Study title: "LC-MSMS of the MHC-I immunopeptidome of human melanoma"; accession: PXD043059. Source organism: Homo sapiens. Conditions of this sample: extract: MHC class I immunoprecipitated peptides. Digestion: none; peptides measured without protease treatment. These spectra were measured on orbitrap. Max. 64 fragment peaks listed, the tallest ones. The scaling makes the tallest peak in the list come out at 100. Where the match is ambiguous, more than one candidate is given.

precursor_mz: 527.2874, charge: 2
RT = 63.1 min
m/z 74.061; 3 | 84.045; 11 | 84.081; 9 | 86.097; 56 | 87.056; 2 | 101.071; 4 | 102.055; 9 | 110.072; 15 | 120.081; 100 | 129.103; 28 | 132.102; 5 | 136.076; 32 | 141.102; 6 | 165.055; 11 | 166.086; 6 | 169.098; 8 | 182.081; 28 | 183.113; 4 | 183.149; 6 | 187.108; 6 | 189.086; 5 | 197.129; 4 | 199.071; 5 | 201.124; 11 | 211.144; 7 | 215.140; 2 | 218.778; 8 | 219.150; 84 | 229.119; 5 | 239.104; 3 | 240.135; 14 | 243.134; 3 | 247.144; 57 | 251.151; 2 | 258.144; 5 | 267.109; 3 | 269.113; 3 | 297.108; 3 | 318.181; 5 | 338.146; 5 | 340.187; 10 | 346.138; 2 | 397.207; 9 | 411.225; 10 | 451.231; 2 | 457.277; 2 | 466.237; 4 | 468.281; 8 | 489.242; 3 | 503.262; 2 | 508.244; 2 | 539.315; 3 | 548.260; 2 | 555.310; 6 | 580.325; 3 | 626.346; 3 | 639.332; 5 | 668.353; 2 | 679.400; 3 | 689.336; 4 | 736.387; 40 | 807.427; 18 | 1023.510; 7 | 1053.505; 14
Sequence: FVAPLEKSY
ID confidence: confident
Modified residues: none
Precursor mass error: +5.7 ppm
From protein: Pigment epithelium-derived factor (SERPINF1, P36955)
Species: Homo sapiens
Neutral mass: 1052.560 Da
Order not fixed by the main ion series: F1-V2, L5-E6
Labelled peaks: y_1 (182.081), y_2 (269.113), y_3 (397.207), y_5 (639.332), y_6 (736.387), y_7 (807.427), b_2 (247.144), b_3 (318.181), y_4-H2O (508.244), a_2 (219.150), internal AP-CO (141.102), internal AP (169.098), internal PL-CO (183.149), internal PL (211.144), internal LE-CO (215.140), internal EK-H2O (240.135), internal LE (243.134), internal EK (258.144), internal PLE (340.187), internal APLE (411.225), internal PLEK (468.281), internal PLEKS (555.310), imm. E-H2O (84.045), imm. K-NH3 (84.081), imm. L/I (86.097), imm. E (102.055), imm. F (120.081), imm. Y (136.076)